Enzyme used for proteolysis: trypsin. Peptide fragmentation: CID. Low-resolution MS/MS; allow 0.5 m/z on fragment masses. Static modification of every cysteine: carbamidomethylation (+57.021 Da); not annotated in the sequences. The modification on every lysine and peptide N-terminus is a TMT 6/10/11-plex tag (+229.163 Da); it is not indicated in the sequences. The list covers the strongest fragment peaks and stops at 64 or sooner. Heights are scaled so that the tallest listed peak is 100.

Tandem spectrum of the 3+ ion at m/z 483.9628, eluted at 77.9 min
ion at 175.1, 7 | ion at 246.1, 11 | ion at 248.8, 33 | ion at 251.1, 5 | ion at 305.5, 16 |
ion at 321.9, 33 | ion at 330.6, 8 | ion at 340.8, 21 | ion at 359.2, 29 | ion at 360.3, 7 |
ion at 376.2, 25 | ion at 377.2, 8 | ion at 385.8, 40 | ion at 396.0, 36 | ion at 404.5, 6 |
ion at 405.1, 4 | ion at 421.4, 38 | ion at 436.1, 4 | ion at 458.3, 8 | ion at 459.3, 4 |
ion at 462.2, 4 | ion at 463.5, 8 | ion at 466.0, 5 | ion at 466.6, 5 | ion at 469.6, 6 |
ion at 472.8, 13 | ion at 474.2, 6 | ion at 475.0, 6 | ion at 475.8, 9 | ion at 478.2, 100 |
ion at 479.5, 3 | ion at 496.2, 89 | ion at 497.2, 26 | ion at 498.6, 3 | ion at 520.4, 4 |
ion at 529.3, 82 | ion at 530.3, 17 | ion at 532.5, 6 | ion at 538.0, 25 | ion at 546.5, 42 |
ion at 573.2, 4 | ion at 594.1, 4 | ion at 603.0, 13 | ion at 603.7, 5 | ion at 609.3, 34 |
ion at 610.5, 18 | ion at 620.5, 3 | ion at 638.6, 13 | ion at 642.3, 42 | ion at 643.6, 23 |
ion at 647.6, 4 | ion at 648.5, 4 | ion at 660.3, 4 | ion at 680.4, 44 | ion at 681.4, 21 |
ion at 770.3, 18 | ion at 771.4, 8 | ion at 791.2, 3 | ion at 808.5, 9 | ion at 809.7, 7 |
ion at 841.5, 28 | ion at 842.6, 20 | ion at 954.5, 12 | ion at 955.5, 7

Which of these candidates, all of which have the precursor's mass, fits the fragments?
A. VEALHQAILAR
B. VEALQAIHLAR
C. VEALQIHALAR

The answer is B.

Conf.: 0.99
Fragment annotation: [(175.1, "y1"), (246.1, "y2"), (248.8, "y4(2+)"), (305.5, "y5(2+)"), (321.9, "b4(2+)"), (340.8, "y6(2+)"), (359.2, "y3"), (360.3, "y3 iso1"), (385.8, "b5(2+)"), (421.4, "b6(2+)"), (458.3, "b2"), (496.2, "y4"), (497.2, "y4 iso1"), (529.3, "b3"), (530.3, "b3 iso1"), (546.5, "b8(2+)"), (603.0, "b9(2+)"), (609.3, "y5"), (610.5, "y5 iso1"), (638.6, "b10(2+)"), (642.3, "b4"), (680.4, "y6"), (681.4, "y6 iso1"), (770.3, "b5"), (771.4, "b5 iso1"), (808.5, "y7"), (841.5, "b6"), (954.5, "b7"), (955.5, "b7 iso1")]